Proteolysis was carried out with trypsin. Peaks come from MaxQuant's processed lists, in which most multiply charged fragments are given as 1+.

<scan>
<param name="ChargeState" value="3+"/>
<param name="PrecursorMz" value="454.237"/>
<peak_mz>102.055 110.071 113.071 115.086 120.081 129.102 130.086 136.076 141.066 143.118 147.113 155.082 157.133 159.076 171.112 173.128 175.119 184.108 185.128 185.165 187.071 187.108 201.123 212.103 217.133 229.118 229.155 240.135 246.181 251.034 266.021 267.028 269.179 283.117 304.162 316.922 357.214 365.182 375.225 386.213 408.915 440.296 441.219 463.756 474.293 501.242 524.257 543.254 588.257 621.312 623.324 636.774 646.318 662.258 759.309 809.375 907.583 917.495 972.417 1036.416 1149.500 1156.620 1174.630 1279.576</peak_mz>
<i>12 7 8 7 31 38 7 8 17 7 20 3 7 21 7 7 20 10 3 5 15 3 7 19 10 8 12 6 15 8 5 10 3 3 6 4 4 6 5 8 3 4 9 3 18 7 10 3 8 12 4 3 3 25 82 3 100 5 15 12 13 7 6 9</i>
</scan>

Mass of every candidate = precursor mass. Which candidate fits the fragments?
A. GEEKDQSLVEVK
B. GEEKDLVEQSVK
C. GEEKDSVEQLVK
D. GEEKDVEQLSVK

Choice A, GEEKDQSLVEVK. Counting the matched b and y ions gives 7 for A, 5 for B, 5 for C and 5 for D.

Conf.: 99%
Marked peaks:
imm. E	102.055
y1-H2O	129.102
y1-NH3	130.086
y1	147.113
a2	159.076
b2	187.071
y2-NH3	229.155
y2	246.181
y3-H2O	357.214
y3	375.225
y4	474.293
y8	917.495
y10-H2O	1156.620
y10	1174.630